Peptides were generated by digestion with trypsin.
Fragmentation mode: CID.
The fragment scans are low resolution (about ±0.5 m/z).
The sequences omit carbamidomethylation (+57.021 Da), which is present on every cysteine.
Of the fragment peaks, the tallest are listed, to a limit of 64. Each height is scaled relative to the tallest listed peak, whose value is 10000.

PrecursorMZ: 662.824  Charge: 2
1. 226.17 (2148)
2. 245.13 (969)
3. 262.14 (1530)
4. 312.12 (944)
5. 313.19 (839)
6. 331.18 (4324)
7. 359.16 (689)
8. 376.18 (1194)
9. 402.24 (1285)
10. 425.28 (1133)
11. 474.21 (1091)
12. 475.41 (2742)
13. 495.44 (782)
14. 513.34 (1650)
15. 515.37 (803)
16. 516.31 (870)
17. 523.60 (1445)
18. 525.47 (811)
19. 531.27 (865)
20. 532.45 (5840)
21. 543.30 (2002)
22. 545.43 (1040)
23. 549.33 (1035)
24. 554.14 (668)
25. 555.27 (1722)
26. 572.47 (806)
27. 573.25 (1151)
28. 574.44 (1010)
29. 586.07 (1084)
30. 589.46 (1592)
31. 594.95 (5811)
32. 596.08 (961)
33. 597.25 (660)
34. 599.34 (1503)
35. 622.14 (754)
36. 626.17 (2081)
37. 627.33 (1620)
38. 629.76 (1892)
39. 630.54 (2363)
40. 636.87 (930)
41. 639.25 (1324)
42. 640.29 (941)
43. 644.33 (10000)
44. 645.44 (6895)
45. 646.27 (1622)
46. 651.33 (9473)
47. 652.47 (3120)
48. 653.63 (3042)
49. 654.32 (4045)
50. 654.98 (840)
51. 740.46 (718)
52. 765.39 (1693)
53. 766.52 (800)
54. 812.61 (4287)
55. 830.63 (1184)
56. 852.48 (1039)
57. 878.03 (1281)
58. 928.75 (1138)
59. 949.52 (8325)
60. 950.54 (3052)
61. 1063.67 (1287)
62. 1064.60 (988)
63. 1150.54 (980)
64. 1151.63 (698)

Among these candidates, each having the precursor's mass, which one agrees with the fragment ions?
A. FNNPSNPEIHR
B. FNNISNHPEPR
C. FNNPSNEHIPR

Candidate A, FNNPSNPEIHR.

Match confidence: 99%
Peak assignments: b2-NH3 245.13, b2 262.14, y2 312.12, b3-NH3 359.16, b3 376.18, y3 425.28, y8(2+) 475.41, y9(2+) 532.45, b5-NH3 543.30, y4 554.14, y10(2+) 589.46, y5 651.33, y5 M+1 652.47, y6 765.39, y6 M+1 766.52, y7 852.48, y8 949.52, y8 M+1 950.54, y9 1063.67, y9 M+1 1064.60, b10 1150.54, b10 M+1 1151.63